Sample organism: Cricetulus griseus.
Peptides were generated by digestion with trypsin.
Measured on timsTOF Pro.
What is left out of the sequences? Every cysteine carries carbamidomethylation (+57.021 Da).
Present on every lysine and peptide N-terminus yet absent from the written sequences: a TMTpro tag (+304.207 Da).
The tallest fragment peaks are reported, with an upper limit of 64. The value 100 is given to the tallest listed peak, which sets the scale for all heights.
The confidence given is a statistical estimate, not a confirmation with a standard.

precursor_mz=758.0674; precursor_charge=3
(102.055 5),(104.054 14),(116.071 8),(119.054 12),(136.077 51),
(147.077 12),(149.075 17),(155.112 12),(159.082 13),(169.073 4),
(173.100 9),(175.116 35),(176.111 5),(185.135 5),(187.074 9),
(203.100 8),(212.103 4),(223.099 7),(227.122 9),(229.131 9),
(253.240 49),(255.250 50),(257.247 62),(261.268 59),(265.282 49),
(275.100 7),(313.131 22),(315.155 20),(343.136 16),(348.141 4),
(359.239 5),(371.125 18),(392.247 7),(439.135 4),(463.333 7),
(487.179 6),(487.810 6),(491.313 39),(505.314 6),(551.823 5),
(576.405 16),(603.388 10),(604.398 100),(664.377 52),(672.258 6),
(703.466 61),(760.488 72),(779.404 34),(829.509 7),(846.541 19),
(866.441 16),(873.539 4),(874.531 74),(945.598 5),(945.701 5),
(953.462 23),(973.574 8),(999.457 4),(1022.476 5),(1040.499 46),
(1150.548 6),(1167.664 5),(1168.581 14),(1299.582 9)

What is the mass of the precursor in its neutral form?
2271.180 Da [(m/z − 1.00728) × 3].

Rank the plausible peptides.
SVIVGNVMQSSSDAAYLAR (firm, 99%)

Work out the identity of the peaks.
- immonium M, 104.054
- immonium Y, 136.077
- y(1)+, 175.116
- y(2)-NH3+, 229.131
- y(3)+, 359.239
- b(1)+, 392.247
- b(2)+, 491.313
- a(3)+, 576.405
- b(3)+, 604.398
- y(6)+, 664.377
- b(4)+, 703.466
- b(5)+, 760.488
- y(7)+, 779.404
- a(6)+, 846.541
- y(8)+, 866.441
- b(6)+, 874.531
- y(9)+, 953.462
- y(10)+, 1040.499
- y(11)-H2O+, 1150.548

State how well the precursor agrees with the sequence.
The calculated m/z comes out at 758.0691, for an error of -2.2 ppm.

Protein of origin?
Unconventional myosin-Vb (I79_013090, G3HQI8), residues 1665 to 1683 (other genes whose proteins hold it: 1).

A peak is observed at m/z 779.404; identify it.
You are looking at y(7)+ at m/z 779.404, which corresponds to the last 7 residues (DAAYLAR), charge 1+.